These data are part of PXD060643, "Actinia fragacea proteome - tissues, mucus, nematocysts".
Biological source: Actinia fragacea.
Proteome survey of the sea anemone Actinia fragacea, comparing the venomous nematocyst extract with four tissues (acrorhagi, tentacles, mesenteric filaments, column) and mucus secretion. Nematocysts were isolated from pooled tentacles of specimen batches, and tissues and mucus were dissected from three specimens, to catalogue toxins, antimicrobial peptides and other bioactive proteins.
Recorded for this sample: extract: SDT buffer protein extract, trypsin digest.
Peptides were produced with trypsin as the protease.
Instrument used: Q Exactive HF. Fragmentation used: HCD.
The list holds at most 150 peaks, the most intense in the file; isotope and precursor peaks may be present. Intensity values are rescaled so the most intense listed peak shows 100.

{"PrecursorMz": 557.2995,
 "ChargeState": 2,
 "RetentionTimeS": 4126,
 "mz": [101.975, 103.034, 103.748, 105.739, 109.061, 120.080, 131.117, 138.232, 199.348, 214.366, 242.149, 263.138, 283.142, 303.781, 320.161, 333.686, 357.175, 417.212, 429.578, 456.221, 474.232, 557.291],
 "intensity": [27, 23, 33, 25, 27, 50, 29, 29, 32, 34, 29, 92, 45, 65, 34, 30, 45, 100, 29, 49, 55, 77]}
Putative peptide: LQDVLAGPGPF - 0.99
Formula: C52H80N12O15
Calculated mass: 1112.5866 Da
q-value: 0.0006
Specificity: one end was not made by the enzyme
Fragment matches: 120.080: immonium F, 242.149: b2, 263.138: y2, 320.161: y3, 357.175: b3, 417.212: y4, 474.232: y5